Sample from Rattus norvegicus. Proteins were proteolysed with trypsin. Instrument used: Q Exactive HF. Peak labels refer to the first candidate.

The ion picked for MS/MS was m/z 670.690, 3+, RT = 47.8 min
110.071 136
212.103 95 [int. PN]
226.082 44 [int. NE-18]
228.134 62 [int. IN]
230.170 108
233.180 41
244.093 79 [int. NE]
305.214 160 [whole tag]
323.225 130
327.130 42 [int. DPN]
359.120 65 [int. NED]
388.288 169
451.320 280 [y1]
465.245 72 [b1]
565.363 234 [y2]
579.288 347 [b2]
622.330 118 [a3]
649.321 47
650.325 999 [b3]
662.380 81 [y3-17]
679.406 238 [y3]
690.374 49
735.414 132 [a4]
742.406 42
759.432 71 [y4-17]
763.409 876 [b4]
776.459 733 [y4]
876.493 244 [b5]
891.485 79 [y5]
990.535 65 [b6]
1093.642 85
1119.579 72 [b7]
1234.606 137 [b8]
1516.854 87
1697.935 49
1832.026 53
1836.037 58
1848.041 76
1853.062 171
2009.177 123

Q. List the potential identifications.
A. [TMTpro]-C[Carbamidomethyl]NAIINEDPNNK[TMTpro] (very strong, 99%)

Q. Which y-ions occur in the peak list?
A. y1, y2, y3, y4 and y5.

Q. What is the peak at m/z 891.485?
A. The ion observed at m/z 891.485 is y5. It represents the last 5 residues (DPNNK), charge 1+.

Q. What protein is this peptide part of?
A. Kinesin-like protein KIF1A (Kif1a, F1M4A4), residues 356 to 367.